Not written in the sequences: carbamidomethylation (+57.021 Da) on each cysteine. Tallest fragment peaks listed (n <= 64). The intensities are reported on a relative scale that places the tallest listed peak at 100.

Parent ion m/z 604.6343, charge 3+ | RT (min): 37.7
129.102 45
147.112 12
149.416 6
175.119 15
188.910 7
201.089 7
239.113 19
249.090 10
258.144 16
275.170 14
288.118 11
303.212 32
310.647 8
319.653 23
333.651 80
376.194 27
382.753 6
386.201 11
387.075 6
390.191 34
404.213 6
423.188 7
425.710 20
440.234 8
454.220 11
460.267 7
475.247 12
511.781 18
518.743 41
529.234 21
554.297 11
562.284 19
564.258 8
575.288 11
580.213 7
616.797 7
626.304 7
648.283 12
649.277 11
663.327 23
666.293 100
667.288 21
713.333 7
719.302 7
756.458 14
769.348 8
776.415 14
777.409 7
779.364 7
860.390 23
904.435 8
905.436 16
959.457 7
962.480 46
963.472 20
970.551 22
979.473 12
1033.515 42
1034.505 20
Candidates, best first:
1. QREDHIAGEITSAEQK 99%
Mods: none | Formula: C74H122N24O29 | Calculated monoisotopic mass: 1810.8810 Da | Matched intensity: 59%
Annotation: [(129.102, "y1-H2O"), (147.112, "y1"), (258.144, "y2-NH3"), (275.170, "y2"), (288.118, "internal SAE"), (333.651, "b5^2"), (386.201, "y3-H2O"), (390.191, "b6^2"), (404.213, "y3"), (425.710, "b7^2"), (454.220, "b8^2"), (475.247, "y4"), (518.743, "b9^2"), (529.234, "b4"), (562.284, "y5"), (575.288, "b10^2"), (616.797, "b11-H2O^2"), (648.283, "b5-H2O"), (649.277, "b5-NH3"), (663.327, "y6"), (666.293, "b5"), (776.415, "y7"), (779.364, "b6"), (962.480, "y9"), (1033.515, "y10")]

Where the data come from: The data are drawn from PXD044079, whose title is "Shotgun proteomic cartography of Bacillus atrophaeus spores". Sample organism: Bacillus atrophaeus ATCC 9372. The sample was digested using trypsin. For these measurements the instrument was Q Exactive HF.